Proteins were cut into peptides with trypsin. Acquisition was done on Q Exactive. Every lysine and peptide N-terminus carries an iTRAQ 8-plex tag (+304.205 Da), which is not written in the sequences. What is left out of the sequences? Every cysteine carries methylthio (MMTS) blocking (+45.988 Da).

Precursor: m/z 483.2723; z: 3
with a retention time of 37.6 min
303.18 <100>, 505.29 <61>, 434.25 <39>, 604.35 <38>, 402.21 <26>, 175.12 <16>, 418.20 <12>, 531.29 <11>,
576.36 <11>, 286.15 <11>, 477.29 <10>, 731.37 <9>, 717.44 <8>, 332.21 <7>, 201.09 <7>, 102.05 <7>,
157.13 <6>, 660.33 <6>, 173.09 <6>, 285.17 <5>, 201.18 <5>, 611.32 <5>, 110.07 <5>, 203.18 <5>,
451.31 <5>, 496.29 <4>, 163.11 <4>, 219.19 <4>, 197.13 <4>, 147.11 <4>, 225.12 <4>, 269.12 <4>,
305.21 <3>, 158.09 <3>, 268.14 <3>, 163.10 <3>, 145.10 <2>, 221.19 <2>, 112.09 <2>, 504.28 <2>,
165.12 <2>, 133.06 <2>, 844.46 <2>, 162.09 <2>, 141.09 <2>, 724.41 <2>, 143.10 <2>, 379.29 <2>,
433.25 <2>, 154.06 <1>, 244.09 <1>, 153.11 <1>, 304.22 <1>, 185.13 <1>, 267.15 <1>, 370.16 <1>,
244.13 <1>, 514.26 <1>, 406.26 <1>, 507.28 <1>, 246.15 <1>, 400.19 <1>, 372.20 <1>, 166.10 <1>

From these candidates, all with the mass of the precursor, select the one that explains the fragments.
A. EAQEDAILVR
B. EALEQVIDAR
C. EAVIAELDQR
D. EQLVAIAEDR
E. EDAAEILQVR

The answer is EAVIAELDQR, option C. Matches (b and y ions) = 3 for A, 4 for B, 11 for C, 2 for D and 2 for E.

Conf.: 99%
Labelled peaks: 303.18 = y2, 505.29 = b2, 434.25 = b1, 604.35 = b3, 175.12 = y1, 418.20 = y3, 531.29 = y4, 576.36 = a3, 286.15 = y2-NH3, 477.29 = a2, 731.37 = y6, 717.44 = b4, 201.09 = int(AE), 102.05 = immonium E, 157.13 = int(IA-CO), 660.33 = y5, 173.09 = int(AE-CO), 285.17 = y2-H2O, 158.09 = y1-NH3, 112.09 = immonium R-NH3, 844.46 = y7, 244.09 = int(DQ), 185.13 = int(IA), 514.26 = y4-NH3, 406.26 = a1, 400.19 = y3-H2O